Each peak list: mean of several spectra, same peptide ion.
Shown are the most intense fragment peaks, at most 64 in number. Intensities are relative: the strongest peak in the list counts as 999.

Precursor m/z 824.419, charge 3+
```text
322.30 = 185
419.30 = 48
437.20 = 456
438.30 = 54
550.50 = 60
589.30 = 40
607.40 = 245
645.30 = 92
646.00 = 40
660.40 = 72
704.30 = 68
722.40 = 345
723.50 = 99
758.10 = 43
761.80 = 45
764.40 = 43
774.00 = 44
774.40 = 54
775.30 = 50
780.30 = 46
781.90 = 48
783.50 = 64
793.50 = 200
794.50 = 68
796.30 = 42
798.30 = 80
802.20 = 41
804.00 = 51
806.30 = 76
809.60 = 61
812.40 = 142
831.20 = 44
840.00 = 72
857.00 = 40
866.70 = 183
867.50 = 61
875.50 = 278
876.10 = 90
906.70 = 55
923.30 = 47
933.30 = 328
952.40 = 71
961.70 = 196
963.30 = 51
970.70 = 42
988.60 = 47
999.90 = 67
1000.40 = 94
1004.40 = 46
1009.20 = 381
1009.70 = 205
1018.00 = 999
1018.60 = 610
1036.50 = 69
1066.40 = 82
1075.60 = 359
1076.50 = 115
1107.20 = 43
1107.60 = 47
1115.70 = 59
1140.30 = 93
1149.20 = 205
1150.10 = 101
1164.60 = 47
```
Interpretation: HILSANSEAIASIEELADGIDFR
Assignment confidence: 99%
Elemental formula: C107H171N29O38 | Calculated monoisotopic mass: 2470.2340 Da | Intensity explained: 56% | Residues whose order the peaks leave open: H1-A11, S12-I13
Peaks accounted for: y2 (322.30), y3-H2O (419.30), y3 (437.20), y3 iso1 (438.30), y4 (550.50), y5 (607.40), y6 (722.40), b15(2+) (783.50), y7 (793.50), y7 iso1 (794.50), b16(2+) (840.00), b17-H2O(2+) or y16-NH3(2+) (866.70), b18(2+) (933.30), b19(2+) (961.70), b20-H2O(2+) (1009.20), b20(2+) (1018.00), b21(2+) (1075.60), b11 (1107.60), b22-H2O(2+) (1140.30), b22(2+) (1149.20), y10 (1164.60)

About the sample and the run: The sample originates from Schizosaccharomyces pombe. The peptide ions were fragmented by CID. The fragment scans are low resolution (about ±0.5 m/z).